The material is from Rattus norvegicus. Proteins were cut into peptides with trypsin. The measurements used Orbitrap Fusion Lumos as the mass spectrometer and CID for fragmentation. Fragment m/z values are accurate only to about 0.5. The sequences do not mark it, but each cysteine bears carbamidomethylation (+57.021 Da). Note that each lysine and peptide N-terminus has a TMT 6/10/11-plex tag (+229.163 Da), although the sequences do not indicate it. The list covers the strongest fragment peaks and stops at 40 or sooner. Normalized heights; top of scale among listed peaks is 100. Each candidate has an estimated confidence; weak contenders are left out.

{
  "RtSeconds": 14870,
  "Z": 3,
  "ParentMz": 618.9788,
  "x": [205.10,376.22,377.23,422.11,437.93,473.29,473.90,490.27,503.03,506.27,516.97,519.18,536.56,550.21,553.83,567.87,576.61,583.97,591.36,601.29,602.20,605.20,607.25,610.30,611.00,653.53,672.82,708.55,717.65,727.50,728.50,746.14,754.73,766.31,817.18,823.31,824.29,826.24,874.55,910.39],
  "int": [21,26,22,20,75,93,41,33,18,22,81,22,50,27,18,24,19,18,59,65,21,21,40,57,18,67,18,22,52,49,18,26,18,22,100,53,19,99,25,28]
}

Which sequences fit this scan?
GLTLLFASGDTGAGCW (confidence 0.99)

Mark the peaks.
205.10  y1
422.11  y3
473.29  a3
516.97  b8++
536.56  b9-H2O++
550.21  y5
653.53  b11++
708.55  b13-H2O++
717.65  b13++
727.50  b5
728.50  b5 13C
746.14  b14++
766.31  y7
817.18  b15-H2O++
823.31  y8
824.29  y8 13C
826.24  b15++
874.55  b6
910.39  y9

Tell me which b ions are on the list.
b5, b6, b8, b11, b13, b14 and b15.

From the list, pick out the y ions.
y1, y3, y5, y7, y8 and y9.